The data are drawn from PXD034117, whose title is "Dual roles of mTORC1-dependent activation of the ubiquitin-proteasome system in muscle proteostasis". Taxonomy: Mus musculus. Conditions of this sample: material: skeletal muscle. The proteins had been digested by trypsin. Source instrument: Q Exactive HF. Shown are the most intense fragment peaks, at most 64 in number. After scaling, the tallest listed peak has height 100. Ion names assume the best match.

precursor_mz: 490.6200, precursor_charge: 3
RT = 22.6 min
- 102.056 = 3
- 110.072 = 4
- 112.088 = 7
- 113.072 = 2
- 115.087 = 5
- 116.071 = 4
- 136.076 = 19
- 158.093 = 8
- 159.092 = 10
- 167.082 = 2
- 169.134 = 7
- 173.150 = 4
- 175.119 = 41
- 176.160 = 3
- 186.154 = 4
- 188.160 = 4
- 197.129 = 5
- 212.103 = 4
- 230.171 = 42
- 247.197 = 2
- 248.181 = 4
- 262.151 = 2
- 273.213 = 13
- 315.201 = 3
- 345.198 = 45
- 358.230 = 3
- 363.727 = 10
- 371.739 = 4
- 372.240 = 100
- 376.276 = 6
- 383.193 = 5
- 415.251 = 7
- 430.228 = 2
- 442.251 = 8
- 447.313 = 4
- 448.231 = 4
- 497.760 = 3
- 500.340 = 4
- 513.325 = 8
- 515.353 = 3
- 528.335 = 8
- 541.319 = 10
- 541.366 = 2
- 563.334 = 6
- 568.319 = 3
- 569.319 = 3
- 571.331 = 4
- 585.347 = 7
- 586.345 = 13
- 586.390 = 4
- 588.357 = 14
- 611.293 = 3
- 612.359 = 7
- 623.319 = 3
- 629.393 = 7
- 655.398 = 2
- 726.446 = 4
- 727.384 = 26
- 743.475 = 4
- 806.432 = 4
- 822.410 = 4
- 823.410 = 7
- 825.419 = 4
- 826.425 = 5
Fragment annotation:
y1: 175.119
y4: 743.475
y4 2+: 372.240
y8 2+: 563.334
b1: 345.198
b2: 442.251
b3: 541.319
b4: 612.359
b5: 727.384
y1-NH3: 158.093
y2-NH3: 515.353
y3-NH3: 629.393
y3-NH3 2+: 315.201
y4-NH3: 726.446
y4-NH3 2+: 363.727
b6-H2O: 806.432
a3: 513.325
internal PV-CO: 169.134
internal PV: 197.129
internal PN: 212.103
internal PVAD: 383.193
immonium R-NH3: 112.088
intact tag: 230.171
Leading candidate: (+229.16)-DPVADPNK(+229.16)R
Conf.: 0.90
Mods: a TMT 6/10/11-plex tag on the N-terminus and a TMT 6/10/11-plex tag on K8; Chemical formula: C58[13C]8H110N16[15N]2O19; Error: -1.5 ppm; Explained intensity: 63%; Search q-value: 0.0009; Source protein: Nicotinamide phosphoribosyltransferase (Nampt, Q99KQ4); Measured neutral mass: 1468.838 Da; Residues whose order the peaks leave open: P6-K8